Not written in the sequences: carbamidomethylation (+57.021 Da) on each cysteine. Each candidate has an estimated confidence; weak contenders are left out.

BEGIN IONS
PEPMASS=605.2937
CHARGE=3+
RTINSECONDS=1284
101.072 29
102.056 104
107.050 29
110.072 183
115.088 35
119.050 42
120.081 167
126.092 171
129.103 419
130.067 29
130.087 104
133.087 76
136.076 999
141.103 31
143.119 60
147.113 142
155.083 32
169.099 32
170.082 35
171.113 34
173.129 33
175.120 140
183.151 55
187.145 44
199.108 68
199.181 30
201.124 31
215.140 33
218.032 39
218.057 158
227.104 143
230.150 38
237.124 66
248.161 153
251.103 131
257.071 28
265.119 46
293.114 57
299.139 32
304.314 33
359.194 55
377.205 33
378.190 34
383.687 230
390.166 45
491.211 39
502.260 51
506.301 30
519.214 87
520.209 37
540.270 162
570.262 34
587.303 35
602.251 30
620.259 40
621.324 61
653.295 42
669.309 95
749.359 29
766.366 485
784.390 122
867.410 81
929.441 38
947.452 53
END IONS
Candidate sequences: {"DYKLTYYTPEYETK": 0.99}
Molecular formula: C85H120N16O28
Precursor error: +7.4 ppm
Matched intensity: 71%
Residues whose order the peaks leave open: D1-T5
Ion assignments: 102.056 is immonium E | 129.103 is y(1)-H2O | 130.087 is y(1)-NH3 | 136.076 is immonium Y | 147.113 is y(1) | 171.113 is int(TP-CO) | 187.145 is int(LT-CO) | 199.108 is int(TP) | 215.140 is int(LT) | 227.104 is int(PE) | 230.150 is y(2)-H2O | 237.124 is int(TY-CO) | 248.161 is y(2) | 251.103 is a(2) | 265.119 is int(TY) | 293.114 is int(EY) | 359.194 is y(3)-H2O | 377.205 is y(3) | 383.687 is y(6)^2 | 390.166 is b(3)-NH3 | 491.211 is int(YTPE) | 502.260 is b(4)-H2O | 506.301 is int(YKLT) | 519.214 is int(PEYE) | 520.209 is int(PEYE) iso1 | 540.270 is y(4) | 620.259 is int(PEYET) | 621.324 is b(5) | 669.309 is y(5) | 766.366 is y(6) | 784.390 is b(6) | 867.410 is y(7) | 929.441 is b(7)-H2O | 947.452 is b(7)

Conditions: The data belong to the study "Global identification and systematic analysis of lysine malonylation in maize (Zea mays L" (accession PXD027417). Taxon: Zea mays. Sample conditions: strain: Qingnong-11; material: young leaves; time: four-leaf stage; setting: greenhouse, 25 °C; extract: anti-malonyllysine antibody enrichment of tryptic peptides. Proteins were proteolysed with trypsin. Which instrument and fragmentation? Q Exactive Plus and HCD.